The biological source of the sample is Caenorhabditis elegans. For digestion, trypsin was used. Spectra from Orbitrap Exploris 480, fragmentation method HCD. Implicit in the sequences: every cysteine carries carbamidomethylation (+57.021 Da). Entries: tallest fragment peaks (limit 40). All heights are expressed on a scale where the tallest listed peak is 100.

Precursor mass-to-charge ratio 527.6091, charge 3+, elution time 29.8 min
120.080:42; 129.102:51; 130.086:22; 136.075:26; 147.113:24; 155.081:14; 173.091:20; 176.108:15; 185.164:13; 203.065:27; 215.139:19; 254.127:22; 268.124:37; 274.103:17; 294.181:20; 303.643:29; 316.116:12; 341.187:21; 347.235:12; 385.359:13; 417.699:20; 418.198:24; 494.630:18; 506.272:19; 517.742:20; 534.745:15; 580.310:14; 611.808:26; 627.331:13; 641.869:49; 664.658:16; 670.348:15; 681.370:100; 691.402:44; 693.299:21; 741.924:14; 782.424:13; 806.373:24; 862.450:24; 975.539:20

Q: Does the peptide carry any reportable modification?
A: Yes, it has oxidation on M3.

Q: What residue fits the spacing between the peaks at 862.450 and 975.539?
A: The distance between the peaks is 113.089, which fits the residue mass of leucine or isoleucine (L/I), 113.084.

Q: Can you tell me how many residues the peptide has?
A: The peptide has 14 residues.

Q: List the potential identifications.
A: HLM[+15.9949]HALDAEISSIK (very high)

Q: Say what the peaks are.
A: 129.102 is y1-H2O+; 130.086 is y1-NH3+; 147.113 is y1+; 268.124 is b4++; 303.643 is b5++; 316.116 is int. DAE; 347.235 is y3+; 417.699 is b7++; 506.272 is p-CH4SO+++; 517.742 is b9++; 862.450 is y8+; 975.539 is y9+